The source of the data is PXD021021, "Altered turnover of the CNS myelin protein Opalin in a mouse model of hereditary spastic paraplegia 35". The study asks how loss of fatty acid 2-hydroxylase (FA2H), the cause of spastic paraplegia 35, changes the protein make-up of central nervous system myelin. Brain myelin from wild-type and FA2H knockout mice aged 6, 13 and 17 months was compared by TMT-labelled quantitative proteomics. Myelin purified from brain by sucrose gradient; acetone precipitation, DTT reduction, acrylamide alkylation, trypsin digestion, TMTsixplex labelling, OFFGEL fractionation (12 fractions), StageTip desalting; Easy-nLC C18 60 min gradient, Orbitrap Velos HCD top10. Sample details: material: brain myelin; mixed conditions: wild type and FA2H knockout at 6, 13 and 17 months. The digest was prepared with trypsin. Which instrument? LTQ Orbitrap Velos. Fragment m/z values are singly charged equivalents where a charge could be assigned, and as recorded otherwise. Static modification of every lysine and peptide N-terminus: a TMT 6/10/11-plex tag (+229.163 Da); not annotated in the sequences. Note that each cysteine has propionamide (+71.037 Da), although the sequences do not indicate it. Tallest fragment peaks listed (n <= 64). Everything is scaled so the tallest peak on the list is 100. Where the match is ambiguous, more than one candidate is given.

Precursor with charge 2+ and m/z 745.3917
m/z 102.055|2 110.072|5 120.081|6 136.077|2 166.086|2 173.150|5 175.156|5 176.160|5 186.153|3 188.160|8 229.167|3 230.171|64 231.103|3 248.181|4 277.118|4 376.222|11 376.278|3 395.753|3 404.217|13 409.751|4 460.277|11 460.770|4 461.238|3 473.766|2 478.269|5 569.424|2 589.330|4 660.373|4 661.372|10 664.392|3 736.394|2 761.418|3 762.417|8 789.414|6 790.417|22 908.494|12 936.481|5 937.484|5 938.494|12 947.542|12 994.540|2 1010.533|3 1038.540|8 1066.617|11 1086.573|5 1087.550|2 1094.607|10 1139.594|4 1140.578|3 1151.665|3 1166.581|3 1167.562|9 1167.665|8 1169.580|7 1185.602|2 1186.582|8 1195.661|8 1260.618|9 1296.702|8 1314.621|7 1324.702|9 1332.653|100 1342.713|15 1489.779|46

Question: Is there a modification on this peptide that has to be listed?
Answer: No modifications to list.

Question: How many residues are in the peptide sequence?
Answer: It contains 8 residues.

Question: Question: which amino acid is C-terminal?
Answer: F (phenylalanine).

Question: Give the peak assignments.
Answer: 166.086 = y1+ +F, 1086.573 = y7+, 404.217 = b1+ +C, 461.238 = b2+ +G, 947.542 = b4+ +KE, 1094.607 = b5+ +F, 1195.661 = b6+ +T, 1324.702 = b7+ +E, 277.118 = y2-H2O+, 589.330 = b6-H2O++, 376.222 = a1+, 1066.617 = a5+, 1167.665 = a6+, 1296.702 = a7+, 736.394 = precursor-H2O++, 1489.779 = precursor+, 102.055 = imm. E, 120.081 = imm. F, 230.171 = tag ion

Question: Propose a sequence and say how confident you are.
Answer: CGKEFTEF
Est. probability: 99%

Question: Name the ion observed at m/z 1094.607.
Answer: Peak m/z 1094.607 -> b5+: the first 5 residues (CGKEF), charge 1+.

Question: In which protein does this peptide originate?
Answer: cAMP-dependent protein kinase catalytic subunit alpha (Prkaca, P05132), residues 344 to 351.

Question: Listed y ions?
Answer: y1 and y7.